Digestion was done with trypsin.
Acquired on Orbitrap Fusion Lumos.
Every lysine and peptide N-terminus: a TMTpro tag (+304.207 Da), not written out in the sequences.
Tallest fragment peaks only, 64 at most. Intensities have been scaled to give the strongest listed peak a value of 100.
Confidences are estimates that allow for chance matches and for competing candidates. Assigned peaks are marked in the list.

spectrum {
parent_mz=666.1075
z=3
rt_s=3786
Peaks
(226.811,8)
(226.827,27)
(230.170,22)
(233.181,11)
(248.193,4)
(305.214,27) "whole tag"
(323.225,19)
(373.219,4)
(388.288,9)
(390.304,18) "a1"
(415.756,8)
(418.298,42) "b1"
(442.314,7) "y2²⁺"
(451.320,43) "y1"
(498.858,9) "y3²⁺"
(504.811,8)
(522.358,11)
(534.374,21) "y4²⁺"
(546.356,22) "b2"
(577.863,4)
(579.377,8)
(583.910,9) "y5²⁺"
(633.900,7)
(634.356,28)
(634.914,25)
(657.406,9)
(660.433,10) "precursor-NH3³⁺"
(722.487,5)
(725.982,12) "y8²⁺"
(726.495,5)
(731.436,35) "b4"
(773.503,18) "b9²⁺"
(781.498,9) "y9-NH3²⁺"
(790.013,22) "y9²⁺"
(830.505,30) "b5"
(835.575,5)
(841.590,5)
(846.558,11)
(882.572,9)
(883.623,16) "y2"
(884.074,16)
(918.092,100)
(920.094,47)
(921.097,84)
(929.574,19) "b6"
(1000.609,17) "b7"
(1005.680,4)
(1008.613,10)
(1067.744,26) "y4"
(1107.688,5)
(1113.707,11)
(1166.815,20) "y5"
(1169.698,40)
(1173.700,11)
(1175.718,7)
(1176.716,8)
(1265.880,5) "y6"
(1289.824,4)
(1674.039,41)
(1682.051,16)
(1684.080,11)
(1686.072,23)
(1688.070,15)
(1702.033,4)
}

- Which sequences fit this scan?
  {"IQGQVVALKK": "confident"}